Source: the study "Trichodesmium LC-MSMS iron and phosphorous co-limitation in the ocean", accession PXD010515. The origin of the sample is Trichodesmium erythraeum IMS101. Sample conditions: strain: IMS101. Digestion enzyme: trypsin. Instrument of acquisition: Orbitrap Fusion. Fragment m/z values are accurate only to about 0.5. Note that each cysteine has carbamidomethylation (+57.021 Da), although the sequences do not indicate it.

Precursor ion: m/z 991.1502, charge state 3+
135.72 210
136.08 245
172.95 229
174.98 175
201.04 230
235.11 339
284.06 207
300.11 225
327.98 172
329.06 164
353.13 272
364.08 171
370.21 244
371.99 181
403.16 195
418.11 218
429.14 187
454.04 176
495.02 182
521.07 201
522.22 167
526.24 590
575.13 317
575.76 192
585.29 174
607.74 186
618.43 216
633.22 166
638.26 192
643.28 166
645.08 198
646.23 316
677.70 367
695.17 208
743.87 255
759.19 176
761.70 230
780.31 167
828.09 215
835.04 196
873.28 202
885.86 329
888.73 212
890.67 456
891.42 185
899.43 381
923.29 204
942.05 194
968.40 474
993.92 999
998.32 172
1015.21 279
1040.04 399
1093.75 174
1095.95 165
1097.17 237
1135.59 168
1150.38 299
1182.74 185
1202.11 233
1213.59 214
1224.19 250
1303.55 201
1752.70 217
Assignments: y5 526.24, y19 2+ 968.40, immonium Y 136.08, b2 201.04, b16 2+ 761.70, a2 172.95, y4 429.14, b3 364.08, y10 1135.59
Ranked matches:
#1 AEYVPAM(+15.99)AMGAIAAGTDSLMIEVHPNPAK (60%)
#2 AEYVPAMAM(+15.99)GAIAAGTDSLMIEVHPNPAK (25%)